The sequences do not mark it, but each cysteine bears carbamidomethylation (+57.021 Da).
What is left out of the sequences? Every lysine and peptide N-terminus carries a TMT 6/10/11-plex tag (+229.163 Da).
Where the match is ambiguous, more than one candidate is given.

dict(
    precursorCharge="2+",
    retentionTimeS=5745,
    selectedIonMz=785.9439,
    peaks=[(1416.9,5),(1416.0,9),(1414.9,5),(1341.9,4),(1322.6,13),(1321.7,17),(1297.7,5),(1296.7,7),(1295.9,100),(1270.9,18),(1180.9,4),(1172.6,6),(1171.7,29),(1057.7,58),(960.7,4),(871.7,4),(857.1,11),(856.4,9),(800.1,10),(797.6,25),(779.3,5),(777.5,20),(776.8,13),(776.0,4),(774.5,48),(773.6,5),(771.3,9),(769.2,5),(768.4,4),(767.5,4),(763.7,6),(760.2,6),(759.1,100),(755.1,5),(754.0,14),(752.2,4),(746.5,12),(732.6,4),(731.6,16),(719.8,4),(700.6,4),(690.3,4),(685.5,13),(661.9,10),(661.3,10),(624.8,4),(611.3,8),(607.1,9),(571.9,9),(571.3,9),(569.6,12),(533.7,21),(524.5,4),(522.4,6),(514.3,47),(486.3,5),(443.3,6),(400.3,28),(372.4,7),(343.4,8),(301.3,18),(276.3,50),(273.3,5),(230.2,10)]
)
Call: AVNPYPPLVDTR
Estimated probability: 0.99
Molecular formula: C69[13C]4H116N17[15N]O20
Explained intensity: 53%
Protein: Methionine aminopeptidase 2 (PAPYR_4890, A0ABQ8UIP8)
Residues: 438-449
Species: Paratrimastix pyriformis
Residues the ladder does not order: P7-D10, T11-R12
Fragment annotation:
  273.3 a1
  276.3 y2
  301.3 b1
  372.4 a2
  400.3 b2
  486.3 a3
  514.3 b3
  611.3 b4
  746.5 a5
  774.5 b5
  776.8 p-H2O++
  797.6 y7
  871.7 b6
  960.7 y8
  1057.7 y9
  1171.7 y10
  1172.6 y10 isotope
  1270.9 y11
  1295.9 b10
  1296.7 b10 isotope

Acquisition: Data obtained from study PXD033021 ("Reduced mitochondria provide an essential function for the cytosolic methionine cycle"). Organism: Paratrimastix pyriformis. Sample details: material: cells; tmt channels: differential centrifugation subcellular fractions (LOPIT). The digesting enzyme was trypsin. Acquisition: CID on Orbitrap Fusion. Expect fragment mass errors of up to 0.5 m/z.